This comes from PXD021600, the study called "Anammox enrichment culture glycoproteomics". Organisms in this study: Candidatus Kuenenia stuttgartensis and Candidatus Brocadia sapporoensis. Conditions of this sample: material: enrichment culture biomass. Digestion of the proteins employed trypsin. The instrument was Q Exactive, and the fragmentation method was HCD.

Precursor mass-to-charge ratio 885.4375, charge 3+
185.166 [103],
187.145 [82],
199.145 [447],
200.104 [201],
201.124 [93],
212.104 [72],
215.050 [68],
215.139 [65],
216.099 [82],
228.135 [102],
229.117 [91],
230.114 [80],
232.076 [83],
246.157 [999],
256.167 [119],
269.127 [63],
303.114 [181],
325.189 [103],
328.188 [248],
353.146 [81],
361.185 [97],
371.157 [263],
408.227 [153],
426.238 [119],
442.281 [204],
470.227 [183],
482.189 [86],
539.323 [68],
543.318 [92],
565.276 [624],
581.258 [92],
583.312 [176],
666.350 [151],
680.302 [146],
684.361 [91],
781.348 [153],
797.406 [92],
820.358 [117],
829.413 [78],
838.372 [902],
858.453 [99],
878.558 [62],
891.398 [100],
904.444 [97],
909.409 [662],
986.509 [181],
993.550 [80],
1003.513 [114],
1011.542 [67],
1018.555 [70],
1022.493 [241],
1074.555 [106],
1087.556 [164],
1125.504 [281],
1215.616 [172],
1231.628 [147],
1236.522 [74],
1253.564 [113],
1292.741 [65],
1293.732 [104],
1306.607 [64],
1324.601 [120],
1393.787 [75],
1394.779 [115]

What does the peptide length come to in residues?
26 amino acid residues.

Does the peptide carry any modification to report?
No modification to report.

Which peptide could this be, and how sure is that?
VVEPGTDVLTYGVAQCIAGTDGFDAR [99%]

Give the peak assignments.
187.145 internal-LT-28
199.145 b2
200.104 internal-AQ
201.124 internal-VE-28
212.104 internal-AGT-18
215.139 internal-LT
228.135 internal-GVA
229.117 internal-VE
230.114 internal-AGT
232.076 internal-QC
246.157 y2
303.114 internal-AQC
328.188 b3
361.185 y3
371.157 internal-PGTD
470.227 internal-PGTDV
565.276 y5
583.312 b6
680.302 y6
781.348 y7
797.406 b8
820.358 y8-18
838.372 y8
891.398 y9-18
909.409 y9
1011.542 b10
1022.493 y10
1125.504 y11
1231.628 b12
1253.564 y12
1324.601 y13

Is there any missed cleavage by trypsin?
The peptide contains none.

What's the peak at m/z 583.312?
m/z 583.312 = b6; the first 6 residues (VVEPGT), charge 1+.

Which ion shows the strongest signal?
The ion y2 gives the peak at m/z 246.157; it corresponds to the last 2 residues (AR), charge 1+.

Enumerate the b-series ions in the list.
b2, b3, b6, b8, b10 and b12.